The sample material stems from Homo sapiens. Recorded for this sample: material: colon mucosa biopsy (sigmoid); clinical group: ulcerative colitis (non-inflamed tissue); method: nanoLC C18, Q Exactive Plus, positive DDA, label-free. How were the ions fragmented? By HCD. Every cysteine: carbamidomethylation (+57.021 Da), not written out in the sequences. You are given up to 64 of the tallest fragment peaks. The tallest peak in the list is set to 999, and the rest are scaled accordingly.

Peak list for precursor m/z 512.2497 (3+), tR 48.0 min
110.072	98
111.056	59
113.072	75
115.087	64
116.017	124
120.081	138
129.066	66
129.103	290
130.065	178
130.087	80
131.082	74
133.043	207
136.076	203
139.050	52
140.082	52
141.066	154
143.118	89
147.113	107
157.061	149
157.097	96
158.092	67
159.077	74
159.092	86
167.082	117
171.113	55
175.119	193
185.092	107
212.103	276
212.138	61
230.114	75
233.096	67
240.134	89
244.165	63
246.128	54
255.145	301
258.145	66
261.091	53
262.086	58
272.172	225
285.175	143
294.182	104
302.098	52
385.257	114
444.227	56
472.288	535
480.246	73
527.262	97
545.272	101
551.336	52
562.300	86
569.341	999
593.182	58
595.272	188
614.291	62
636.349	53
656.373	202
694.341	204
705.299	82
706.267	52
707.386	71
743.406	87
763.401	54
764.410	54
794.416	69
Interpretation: KEWTCSSSPSLPR
Certainty: 99%
Modified residues: only the fixed ones
Elemental formula: C65H103N19O22S
Theoretical neutral mass: 1533.7246 Da
Intensity explained: 50%
Organism: Homo sapiens
Measured neutral mass: 1533.727 Da
Residues whose order the peaks leave open: K1-E2
Assigned peaks:
133.043  immonium C(cam)
157.097  int SP-CO
158.092  y1-NH3+
159.092  immonium W
167.082  int SP-H2O
175.119  y1+
185.092  int SP
240.134  b2-H2O+
255.145  y2-NH3+
258.145  b2+
262.086  int TC
272.172  y2+
285.175  y5++
385.257  y3+
444.227  b3+
472.288  y4+
527.262  b4-H2O+
545.272  b4+
551.336  y5-H2O+
569.341  y5+
656.373  y6+
705.299  b5+
743.406  y7+